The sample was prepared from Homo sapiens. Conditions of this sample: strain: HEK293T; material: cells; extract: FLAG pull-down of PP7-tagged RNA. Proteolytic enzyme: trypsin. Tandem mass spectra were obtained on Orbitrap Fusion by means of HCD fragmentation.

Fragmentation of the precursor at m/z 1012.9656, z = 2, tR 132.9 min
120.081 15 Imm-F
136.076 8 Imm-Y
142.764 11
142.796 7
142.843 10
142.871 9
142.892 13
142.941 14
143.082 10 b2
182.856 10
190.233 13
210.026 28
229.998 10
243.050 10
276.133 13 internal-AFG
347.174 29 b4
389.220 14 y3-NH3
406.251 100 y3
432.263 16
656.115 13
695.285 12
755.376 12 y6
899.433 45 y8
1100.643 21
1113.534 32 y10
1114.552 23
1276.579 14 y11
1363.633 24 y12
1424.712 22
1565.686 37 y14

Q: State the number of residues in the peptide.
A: The peptide has 19 residues.

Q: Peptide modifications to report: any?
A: Yep: a heavy SILAC label on R19.

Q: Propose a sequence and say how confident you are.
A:
1. AAFGISDSYVDGSSFDPQR(+6.02) - almost certain, 99%

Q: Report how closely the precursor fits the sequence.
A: Calculated m/z: 1012.9682; error: -2.6 ppm.

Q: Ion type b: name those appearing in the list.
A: b2 and b4.